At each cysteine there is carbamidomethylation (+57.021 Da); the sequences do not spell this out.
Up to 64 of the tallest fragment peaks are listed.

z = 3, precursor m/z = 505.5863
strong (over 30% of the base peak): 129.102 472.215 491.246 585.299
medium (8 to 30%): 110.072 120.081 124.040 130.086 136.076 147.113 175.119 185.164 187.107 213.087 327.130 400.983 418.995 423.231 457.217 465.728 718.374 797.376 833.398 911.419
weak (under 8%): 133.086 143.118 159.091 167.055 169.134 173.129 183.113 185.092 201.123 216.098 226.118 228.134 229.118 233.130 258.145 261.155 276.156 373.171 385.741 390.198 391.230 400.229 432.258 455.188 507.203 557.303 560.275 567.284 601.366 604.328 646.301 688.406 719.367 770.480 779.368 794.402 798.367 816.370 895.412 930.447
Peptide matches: {"READLPDNITNEK": "99%"}
Modified residues: none; Monoisotopic mass: 1513.7372 Da; From protein: RE1-silencing transcription factor (REST, Q13127); Location: 433-445; Species: Homo sapiens; Residues the ladder does not order: R1-D4
Identified fragments:
472.22 → b4+
585.30 → b5+
129.10 → y1-H2O+
491.25 → y4+
213.09 → internal PD
147.11 → y1+
833.40 → y7+
130.09 → y1-NH3+
465.73 → y8++
797.38 → b7+
327.13 → internal PDN
911.42 → b8+
718.37 → y6+
457.22 → y8-NH3++
390.20 → y3+
258.15 → y2-H2O+
276.16 → y2+
185.09 → internal PD-CO
816.37 → y7-NH3+
201.12 → internal DL-CO
930.45 → y8+
228.13 → internal NI
604.33 → y5+
229.12 → internal DL
216.10 → internal TN
557.30 → a5+
455.19 → b4-NH3+
373.17 → y3-NH3+
779.37 → b7-H2O+
567.28 → b5-H2O+

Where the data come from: Source species: Homo sapiens. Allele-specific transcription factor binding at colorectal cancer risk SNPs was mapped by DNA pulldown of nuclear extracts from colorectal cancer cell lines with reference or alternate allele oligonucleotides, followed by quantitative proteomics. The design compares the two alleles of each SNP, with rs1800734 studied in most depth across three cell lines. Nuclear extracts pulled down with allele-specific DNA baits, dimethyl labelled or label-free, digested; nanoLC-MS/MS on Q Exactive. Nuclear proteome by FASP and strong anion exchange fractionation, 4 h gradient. Conditions of this sample: strain: SNU175. The protein sample was treated with trypsin for digestion. Fragmentation = HCD.